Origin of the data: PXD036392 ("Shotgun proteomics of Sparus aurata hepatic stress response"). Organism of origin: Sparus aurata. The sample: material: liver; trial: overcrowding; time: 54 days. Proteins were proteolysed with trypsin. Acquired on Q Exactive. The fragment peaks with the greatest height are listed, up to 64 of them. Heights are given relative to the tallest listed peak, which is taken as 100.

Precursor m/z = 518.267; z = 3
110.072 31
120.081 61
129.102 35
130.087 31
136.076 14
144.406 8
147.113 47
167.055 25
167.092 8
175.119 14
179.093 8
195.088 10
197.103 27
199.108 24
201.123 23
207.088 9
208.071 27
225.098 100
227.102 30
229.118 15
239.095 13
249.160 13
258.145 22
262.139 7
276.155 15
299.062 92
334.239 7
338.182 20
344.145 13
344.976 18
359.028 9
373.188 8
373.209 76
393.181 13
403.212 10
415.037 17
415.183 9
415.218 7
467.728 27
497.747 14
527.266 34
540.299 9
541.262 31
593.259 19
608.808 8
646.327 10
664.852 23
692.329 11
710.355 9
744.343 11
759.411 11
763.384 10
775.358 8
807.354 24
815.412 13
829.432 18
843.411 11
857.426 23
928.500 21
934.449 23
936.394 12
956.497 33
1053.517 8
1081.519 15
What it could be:
- SHLGRPDGNFVPEK	99%
Modifications: none; Molecular formula: C68H105N21O21; Theoretical neutral mass: 1551.7794 Da; Matched intensity: 50%; Organism: Sparus aurata; Observed mass: 1551.779 Da; Specificity: one end was not made by the enzyme
Identified fragments:
m/z 110.07: imm. H
m/z 120.08: imm. F
m/z 129.10: y1-H2O
m/z 130.09: y1-NH3
m/z 147.11: y1
m/z 197.10: a2
m/z 199.11: int(PE-CO)
m/z 207.09: b2-H2O
m/z 225.10: b2
m/z 227.10: int(PE)
m/z 258.15: y2-H2O
m/z 276.16: y2
m/z 338.18: b3
m/z 373.19: b7-H2O++
m/z 373.21: y3
m/z 467.73: b9++
m/z 541.26: b10++
m/z 664.85: y12++
m/z 763.38: b7
m/z 934.45: b9
m/z 1053.52: a10
m/z 1081.52: b10